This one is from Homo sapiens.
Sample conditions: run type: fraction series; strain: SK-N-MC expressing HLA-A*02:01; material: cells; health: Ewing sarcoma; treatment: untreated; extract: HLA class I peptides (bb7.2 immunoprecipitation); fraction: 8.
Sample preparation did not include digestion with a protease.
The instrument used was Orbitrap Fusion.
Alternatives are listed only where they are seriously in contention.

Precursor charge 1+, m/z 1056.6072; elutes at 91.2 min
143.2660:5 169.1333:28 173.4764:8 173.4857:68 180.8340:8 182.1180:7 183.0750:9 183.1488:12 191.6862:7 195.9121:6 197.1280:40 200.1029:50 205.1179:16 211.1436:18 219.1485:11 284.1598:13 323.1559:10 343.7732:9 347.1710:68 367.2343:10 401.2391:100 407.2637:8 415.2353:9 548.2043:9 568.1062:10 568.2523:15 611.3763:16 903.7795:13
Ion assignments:
* 205.1179 = y_2
* 401.2391 = y_4
* 611.3763 = y_6
* 200.1029 = b_2
* 347.1710 = b_3
* 169.1333 = internal VP-CO
* 183.1488 = internal PL-CO
* 197.1280 = internal VP
* 211.1436 = internal PL
* 284.1598 = internal PVS
* 407.2637 = internal VPLP
Peptide: AQFVPLPVSV
Reliability: 0.98
Lower-ranked matches: none
Elemental formula: C51H81N11O13
Monoisotopic mass: 1055.6015 Da
Error: -1.5 ppm
Matched intensity: 63%
Source protein: Alpha-2-HS-glycoprotein (AHSG, P12763)
Location: 188-197
Organism: Bos taurus
Order not fixed by the main ion series: A1-Q2, P5-L6, P7-V8, S9-V10